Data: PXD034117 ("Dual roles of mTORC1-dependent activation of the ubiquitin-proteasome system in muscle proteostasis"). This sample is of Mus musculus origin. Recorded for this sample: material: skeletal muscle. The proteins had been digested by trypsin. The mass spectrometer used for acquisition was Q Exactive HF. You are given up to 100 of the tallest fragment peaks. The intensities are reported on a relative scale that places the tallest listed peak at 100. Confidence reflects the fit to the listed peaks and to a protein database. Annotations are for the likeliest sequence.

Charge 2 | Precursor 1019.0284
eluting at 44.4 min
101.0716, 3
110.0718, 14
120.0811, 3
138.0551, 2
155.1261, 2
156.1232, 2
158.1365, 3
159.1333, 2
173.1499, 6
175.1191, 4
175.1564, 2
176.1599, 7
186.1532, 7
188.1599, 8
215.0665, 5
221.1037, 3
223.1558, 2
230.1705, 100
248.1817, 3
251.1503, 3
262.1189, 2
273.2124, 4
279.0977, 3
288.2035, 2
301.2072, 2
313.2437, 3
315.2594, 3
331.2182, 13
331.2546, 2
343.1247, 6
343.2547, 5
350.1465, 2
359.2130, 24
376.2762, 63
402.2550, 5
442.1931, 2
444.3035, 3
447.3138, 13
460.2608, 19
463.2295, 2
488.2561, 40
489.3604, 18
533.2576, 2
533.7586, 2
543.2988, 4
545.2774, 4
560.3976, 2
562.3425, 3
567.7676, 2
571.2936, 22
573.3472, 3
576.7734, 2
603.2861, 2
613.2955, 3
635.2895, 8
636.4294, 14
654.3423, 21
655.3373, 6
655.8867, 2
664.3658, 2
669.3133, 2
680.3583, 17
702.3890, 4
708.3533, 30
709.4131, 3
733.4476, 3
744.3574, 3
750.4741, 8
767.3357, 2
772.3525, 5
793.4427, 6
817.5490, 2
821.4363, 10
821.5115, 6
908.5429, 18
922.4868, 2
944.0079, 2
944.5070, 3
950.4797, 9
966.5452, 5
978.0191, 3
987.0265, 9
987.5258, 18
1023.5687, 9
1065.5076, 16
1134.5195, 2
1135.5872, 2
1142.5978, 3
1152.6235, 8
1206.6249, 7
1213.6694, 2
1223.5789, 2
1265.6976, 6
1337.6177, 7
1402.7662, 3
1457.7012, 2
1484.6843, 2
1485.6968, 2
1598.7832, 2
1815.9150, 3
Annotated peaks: y1 +K[TMT6plex] = 376.2762; y2 +I = 489.3604; y3 +F = 636.4294; y4 +N = 750.4741; y5 +A = 821.5115; y6 +S = 908.5429; y7 +D = 1023.5687; y9 +LE = 1265.6976; y10 +H = 1402.7662; b1 +[TMT6plex]-E = 359.2130; b2 +E = 488.2561; b3 +M[Oxidation] = 635.2895; b4 +H = 772.3525; y4-NH3 = 733.4476; y8-NH3 = 1135.5872; b3-CH4SO = 571.2936; b4-CH4SO = 708.3533; b5-CH4SO = 821.4363; b6-CH4SO = 950.4797; b7-CH4SO = 1065.5076; b9-CH4SO = 1223.5789; b10-CH4SO = 1337.6177; b11-CH4SO = 1484.6843; a1 = 331.2182; a2 = 460.2608; a4 = 744.3574; p-CH4SO(2+) = 987.0265; Imm-H = 110.0718; Imm-F = 120.0811; cleaved tag = 230.1705; p-CH4SO(2+) 13C = 987.5258; b11-CH4SO 13C = 1485.6968
Call: [TMT6plex]-EEM[Oxidation]HLEDSANFIK[TMT6plex] (firm, 99%)
Modifications: a TMT 6/10/11-plex tag on the N-terminus, oxidation on M3 and a TMT 6/10/11-plex tag on K13 | Molecular formula: C83[13C]8H143N19[15N]2O29S | Theoretical neutral mass: 2036.0290 Da | Error: +6.5 ppm | Share of listed intensity explained: 65% | Bonds covered: 11 of 12 | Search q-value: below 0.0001 | Order not shown by the fragments: L5-E6